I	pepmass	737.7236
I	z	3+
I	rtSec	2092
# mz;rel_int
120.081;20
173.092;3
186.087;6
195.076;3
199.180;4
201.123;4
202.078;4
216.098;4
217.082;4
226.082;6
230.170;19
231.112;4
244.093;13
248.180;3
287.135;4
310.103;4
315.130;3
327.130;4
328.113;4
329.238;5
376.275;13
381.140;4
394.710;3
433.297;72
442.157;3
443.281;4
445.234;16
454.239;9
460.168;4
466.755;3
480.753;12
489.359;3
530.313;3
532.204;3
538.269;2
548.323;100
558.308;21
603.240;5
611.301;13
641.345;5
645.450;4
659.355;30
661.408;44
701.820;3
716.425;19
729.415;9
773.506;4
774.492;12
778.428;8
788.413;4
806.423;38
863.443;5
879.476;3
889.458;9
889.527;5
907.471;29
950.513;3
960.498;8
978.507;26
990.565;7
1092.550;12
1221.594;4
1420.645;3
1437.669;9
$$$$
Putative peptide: [+229.1629]-VNDTFTANETDLIDGK[+229.1629]
Estimated confidence: high
Runners-up: none
Elemental formula: C90[13C]8H157N21[15N]2O34 | Precursor mass error: +0.8 ppm | Share of listed intensity explained: 78% | Cleavages seen: 14 of 15 | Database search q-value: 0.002 | From protein: Tyrosine--tRNA ligase (tyrS, A0A411DQX1) | Protein positions: 399-414 | Residues whose order the peaks leave open: T10-D11
Peaks accounted for: 376.275 (y1), 433.297 (y2), 548.323 (y3), 661.408 (y4), 774.492 (y5), 990.565 (y7), 329.238 (b1), 443.281 (b2), 558.308 (b3), 659.355 (b4), 806.423 (b5), 907.471 (b6), 978.507 (b7), 1092.550 (b8), 1221.594 (b9), 1437.669 (b11), 641.345 (b4-H2O), 788.413 (b5-H2O), 889.458 (b6-H2O), 960.498 (b7-H2O), 1420.645 (b11-NH3), 530.313 (a3), 778.428 (a5), 879.476 (a6), 950.513 (a7), 173.092 (internal TA), 186.087 (internal AN), 216.098 (internal NE-CO), 217.082 (internal DT), 226.082 (internal NE-H2O), 244.093 (internal NE), 287.135 (internal TAN), 315.130 (internal ANE), 460.168 (internal NETD), 120.081 (imm(F)), 230.170 (intact tag)

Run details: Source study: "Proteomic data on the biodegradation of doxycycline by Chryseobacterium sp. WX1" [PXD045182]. Sample from Chryseobacterium sp. P567. Experimental condition: strain: WX1; material: cells; time: 24 h; medium: doxycycline degradation medium. Proteins were proteolysed with trypsin. Instrument: Orbitrap Exploris 480, HCD.